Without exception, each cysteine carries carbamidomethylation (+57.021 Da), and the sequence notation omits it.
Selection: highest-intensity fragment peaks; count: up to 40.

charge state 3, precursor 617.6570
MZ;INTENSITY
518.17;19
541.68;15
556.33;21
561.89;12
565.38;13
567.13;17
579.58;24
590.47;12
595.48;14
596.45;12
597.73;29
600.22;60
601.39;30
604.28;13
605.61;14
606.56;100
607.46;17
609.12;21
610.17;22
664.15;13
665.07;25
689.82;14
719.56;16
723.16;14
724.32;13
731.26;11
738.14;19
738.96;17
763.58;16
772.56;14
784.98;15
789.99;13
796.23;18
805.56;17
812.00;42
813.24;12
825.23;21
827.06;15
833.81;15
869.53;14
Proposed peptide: IAVYSCPLDILQTETK (prob. 0.90)
Modified residues: only the fixed ones
Explained intensity: 23%
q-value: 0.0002
Neutral mass: 1849.949 Da
Matched peaks: 606.56 -> y5; 579.58 -> y10²⁺; 738.14 -> b13²⁺; 607.46 -> y5 13C; 719.56 -> y6; 869.53 -> y15²⁺

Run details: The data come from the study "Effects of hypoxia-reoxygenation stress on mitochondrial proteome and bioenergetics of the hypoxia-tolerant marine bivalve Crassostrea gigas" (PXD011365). The sample was taken from Magallana gigas. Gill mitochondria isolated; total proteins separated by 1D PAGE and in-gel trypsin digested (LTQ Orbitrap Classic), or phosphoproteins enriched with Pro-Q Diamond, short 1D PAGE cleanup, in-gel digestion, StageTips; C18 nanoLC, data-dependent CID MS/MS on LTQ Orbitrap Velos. Sample conditions: material: gill mitochondria; extract: phosphoprotein-enriched mitochondrial proteins. The protein sample was treated with trypsin for digestion. Fragment tolerance: 0.5 m/z.